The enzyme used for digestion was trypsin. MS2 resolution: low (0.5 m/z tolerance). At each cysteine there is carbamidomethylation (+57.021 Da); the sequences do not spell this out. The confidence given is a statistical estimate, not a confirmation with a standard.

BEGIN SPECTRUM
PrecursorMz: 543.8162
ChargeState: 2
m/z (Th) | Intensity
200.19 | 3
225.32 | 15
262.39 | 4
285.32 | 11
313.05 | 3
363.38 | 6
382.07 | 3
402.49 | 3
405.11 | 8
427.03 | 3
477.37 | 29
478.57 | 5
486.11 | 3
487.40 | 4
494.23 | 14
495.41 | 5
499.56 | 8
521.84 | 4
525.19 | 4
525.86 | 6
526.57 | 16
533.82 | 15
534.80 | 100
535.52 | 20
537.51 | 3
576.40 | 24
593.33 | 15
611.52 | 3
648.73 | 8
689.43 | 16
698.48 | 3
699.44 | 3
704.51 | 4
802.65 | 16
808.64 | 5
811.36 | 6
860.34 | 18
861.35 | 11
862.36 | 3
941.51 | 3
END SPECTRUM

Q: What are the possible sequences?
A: QGVILVNTSR (prob. 99%)

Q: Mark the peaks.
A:
  262.39 y2
  363.38 y3
  477.37 y4
  576.40 y5
  689.43 y6
  802.65 y7
  285.32 b3
  808.64 b8-NH3
  534.80 precursor-H2O++
  478.57 y4 13C

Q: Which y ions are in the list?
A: y2, y3, y4, y5, y6 and y7.

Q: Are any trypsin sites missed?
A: Missed cleavages: none.

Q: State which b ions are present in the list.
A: b3.